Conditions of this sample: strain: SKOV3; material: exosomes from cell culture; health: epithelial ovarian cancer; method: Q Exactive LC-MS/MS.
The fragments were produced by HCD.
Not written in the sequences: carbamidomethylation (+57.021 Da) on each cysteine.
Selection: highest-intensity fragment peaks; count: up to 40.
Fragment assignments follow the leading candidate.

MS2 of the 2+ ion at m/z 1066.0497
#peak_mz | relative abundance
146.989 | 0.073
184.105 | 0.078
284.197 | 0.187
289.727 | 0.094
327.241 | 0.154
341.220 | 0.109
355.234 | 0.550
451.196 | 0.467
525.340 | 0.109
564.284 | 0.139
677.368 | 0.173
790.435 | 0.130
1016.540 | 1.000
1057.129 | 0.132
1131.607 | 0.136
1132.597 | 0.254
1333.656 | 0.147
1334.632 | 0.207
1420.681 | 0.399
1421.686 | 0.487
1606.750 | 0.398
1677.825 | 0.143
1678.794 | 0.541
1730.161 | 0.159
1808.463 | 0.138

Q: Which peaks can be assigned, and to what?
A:
b(3) 341.220
y(4) 451.196
b(5) 525.340
y(5) 564.284
y(6) 677.368
y(7) 790.435
y(9) 1016.540
y(12) 1333.656
y(13) 1420.681
y(13) M+1 1421.686
y(14) 1606.750
y(15) 1677.825

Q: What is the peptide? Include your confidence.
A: (+43.01)-ILAIAWSMADPELLLSCGK (99%)